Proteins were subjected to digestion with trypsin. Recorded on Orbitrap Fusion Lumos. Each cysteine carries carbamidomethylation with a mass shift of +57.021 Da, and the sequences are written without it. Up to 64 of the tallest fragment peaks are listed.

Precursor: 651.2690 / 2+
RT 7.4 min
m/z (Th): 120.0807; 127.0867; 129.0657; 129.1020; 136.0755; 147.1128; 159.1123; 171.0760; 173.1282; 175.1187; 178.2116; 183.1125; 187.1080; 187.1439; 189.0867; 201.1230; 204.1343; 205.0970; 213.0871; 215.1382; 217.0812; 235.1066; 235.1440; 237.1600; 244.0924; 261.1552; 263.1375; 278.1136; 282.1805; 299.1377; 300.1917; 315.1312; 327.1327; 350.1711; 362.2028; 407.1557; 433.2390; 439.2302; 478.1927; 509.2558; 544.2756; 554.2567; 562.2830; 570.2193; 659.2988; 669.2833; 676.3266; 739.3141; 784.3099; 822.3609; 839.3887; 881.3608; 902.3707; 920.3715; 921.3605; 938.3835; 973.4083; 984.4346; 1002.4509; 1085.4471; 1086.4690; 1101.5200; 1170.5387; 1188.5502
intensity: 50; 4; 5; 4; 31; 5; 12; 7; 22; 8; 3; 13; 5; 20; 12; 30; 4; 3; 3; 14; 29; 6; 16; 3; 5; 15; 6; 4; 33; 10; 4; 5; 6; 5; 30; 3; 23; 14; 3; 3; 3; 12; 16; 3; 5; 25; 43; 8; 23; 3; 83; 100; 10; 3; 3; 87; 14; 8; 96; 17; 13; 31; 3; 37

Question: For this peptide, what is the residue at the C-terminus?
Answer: R (arginine).

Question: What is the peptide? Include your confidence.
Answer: TDFGPDDDTYR [99%]

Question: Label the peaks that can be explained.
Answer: imm(F) = 120.0807, imm(Y) = 136.0755, y1 = 175.1187, a2 = 189.0867, b2 = 217.0812, y3 = 439.2302, y4 = 554.2567, y5 = 669.2833, y6 = 784.3099, y7 = 881.3608, y8-18 = 920.3715, y8-17 = 921.3605, y8 = 938.3835, y9 = 1085.4471